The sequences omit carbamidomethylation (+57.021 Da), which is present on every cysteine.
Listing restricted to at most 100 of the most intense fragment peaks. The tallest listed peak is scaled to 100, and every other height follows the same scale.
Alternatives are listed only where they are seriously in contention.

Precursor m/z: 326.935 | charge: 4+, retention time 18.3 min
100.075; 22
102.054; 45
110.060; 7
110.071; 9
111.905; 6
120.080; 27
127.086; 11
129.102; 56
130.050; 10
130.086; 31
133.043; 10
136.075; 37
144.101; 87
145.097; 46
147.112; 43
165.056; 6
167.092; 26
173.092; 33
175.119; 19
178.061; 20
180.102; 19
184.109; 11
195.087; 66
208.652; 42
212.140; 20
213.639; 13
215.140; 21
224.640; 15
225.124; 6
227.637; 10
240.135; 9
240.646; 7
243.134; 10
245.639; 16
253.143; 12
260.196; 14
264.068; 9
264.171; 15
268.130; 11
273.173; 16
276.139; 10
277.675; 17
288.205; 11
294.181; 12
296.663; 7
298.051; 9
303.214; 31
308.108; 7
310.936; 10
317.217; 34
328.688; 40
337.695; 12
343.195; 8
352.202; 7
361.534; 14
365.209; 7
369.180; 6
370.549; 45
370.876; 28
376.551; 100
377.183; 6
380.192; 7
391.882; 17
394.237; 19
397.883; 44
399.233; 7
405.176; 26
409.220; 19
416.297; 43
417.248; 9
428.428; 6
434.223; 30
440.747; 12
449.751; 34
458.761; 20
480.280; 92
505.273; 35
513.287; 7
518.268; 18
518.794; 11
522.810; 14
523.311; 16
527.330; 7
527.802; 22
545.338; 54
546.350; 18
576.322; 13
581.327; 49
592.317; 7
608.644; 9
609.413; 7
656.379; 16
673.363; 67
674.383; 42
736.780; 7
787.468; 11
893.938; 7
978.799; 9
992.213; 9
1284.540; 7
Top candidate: LM[Oxidation]KELEEIRK
Confidence: 99%
Runners-up: none
PTMs: oxidation on M2
Calculated monoisotopic mass: 1303.7170 Da
Order taken from the database: none
Peak assignments: 102.054 -> Imm-E, 129.102 -> y1-H2O, 130.086 -> y1-NH3, 147.112 -> y1, 208.652 -> y3++, 264.171 -> y4-H2O++, 273.173 -> y4++, 303.214 -> y2, 310.936 -> precursor-CH4SO++++, 328.688 -> y5-H2O++, 337.695 -> y5++, 394.237 -> y6++, 397.883 -> y9+++, 399.233 -> EIR internal, 416.297 -> y3, 449.751 -> y7-H2O++, 458.761 -> y7++, 518.268 -> b4, 522.810 -> y8++, 523.311 -> y8++ iso1, 527.330 -> y4-H2O, 545.338 -> y4, 656.379 -> y5-H2O, 674.383 -> y5, 787.468 -> y6

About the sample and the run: Sample source (organism): Homo sapiens. enzyme=trypsin. Precursor fragmentation: HCD.